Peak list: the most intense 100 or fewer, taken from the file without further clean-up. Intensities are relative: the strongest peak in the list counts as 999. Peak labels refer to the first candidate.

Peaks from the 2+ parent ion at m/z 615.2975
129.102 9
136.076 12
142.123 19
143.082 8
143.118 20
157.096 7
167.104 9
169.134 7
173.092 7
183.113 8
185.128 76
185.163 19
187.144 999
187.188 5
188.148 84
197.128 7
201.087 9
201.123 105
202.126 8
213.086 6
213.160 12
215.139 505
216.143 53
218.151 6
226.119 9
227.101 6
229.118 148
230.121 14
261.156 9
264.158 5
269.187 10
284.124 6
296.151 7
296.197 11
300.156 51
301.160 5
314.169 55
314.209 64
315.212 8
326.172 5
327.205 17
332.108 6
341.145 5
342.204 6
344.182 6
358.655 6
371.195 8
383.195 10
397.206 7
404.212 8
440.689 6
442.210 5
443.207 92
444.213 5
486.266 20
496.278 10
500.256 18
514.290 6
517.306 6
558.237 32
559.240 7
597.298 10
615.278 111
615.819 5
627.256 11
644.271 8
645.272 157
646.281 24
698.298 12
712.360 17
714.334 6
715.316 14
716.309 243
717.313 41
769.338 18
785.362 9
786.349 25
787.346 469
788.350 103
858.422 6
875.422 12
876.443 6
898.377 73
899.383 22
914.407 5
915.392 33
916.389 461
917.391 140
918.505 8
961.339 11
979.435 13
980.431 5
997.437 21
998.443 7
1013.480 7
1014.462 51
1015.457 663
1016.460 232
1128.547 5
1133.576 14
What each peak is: y1 185.128 | y2 314.169 | y4 558.237 | y5 645.272 | y6 716.309 | y6²⁺ 358.655 | y7 787.346 | y8 916.389 | y9 1015.457 | y10 1128.547 | b2 215.139 | b3 314.209 | b5 514.290 | y5-H2O 627.256 | y6-H2O 698.298 | y7-H2O 769.338 | y8-H2O 898.377 | b2-H2O 197.128 | b3-H2O 296.197 | b5-H2O 496.278 | a2 187.144 | internal AA 143.082 | internal EA-CO 173.092 | internal IV-CO 185.163 | internal EA 201.087 | internal VE-CO 201.123 | internal IV 213.160 | internal VE 229.118 | internal VEA 300.156 | internal SDE 332.108 | internal IVE 342.204 | internal VEAA 371.195 | a2+i 188.148 | internal VE-CO+i 202.126 | b2+i 216.143 | internal VE+i 230.121 | internal VEA+i 301.160 | b3+i 315.212 | y4+i 559.240 | y5+i 646.281 | y6+i 717.313 | y7+i 788.350 | y8-H2O+i 899.383 | y8+i 917.391 | y9+i 1016.460
Candidate peptides:
1. TIVEAASDEER(+10.01) (firm, 99%)
Mods: a heavy SILAC label on R11; Elemental formula: C43[13C]6H82N10[15N]4O22; Precursor error: -0.5 ppm; Intensity explained: 87%; Source protein: Histone PARylation factor 1 (HPF1, Q9NWY4); Protein positions: 254-264; Taxon: Homo sapiens; Precursor neutral mass: 1228.580 Da

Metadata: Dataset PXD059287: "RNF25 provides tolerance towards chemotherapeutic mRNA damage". Sample source (organism): Homo sapiens. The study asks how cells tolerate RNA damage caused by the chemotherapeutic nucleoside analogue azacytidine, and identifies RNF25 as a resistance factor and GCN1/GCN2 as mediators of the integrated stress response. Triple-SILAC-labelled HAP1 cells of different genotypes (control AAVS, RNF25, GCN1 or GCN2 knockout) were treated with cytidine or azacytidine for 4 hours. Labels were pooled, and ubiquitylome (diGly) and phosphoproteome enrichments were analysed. Recorded for this sample: strain: HAP1; material: cells; dose: 5 µM; time: 4 hours; extract: diGly (ubiquitin remnant) peptide enrichment. Proteins were digested with trypsin. The fragmentation method was HCD, and the measurements were made on Q Exactive Plus.